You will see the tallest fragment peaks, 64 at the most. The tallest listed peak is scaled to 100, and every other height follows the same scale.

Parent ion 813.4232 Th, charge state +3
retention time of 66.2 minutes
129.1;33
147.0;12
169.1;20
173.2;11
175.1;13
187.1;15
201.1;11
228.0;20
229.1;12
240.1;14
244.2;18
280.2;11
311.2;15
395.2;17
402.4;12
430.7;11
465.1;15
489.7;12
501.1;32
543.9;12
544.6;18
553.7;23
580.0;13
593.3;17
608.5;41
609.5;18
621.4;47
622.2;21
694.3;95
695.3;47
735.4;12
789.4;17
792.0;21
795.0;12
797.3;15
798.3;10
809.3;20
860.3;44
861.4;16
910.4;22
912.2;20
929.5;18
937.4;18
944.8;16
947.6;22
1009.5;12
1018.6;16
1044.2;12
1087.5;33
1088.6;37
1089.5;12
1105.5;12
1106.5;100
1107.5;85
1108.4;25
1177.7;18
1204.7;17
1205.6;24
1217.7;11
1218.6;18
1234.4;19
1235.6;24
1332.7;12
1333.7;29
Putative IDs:
* RGPNPVPAASASVQPVTDPFAFGR, confident
Modifications: none; Formula: C109H168N32O32; Precursor error: -1.0 ppm; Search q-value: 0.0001; Measured neutral mass: 2437.248 Da; Order not fixed by the main ion series: R1-V6, P7-A8, P19-G23
Assigned peaks: {"y1": 175.1, "y6": 694.3, "y7": 809.3, "y8": 910.4, "y9": 1009.5, "y10": 1106.5, "y12": 1333.7, "b6": 621.4, "b8": 789.4, "b8++": 395.2, "b9": 860.3, "b9++": 430.7, "b10": 947.6, "b11": 1018.6, "b12": 1105.5, "b13": 1204.7, "b14": 1332.7, "y10-H2O": 1088.6, "b10-H2O": 929.5, "a1": 129.1, "a6": 593.3, "b3 or b6++": 311.2, "b12++ or y10++": 553.7, "b6 13C": 622.2, "y6 13C": 695.3, "b9 13C": 861.4, "y10 13C": 1107.5}

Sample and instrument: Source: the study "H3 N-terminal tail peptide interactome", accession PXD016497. Origin (species): Xenopus laevis. Sample details: material: egg extract; extract: biotinylated H3.3 N-terminal tail peptide pull-down, streptavidin beads. The sample was digested using trypsin. Instrument used: Orbitrap Fusion. Fragmentation used: HCD. Fragment m/z values are accurate only to about 0.5.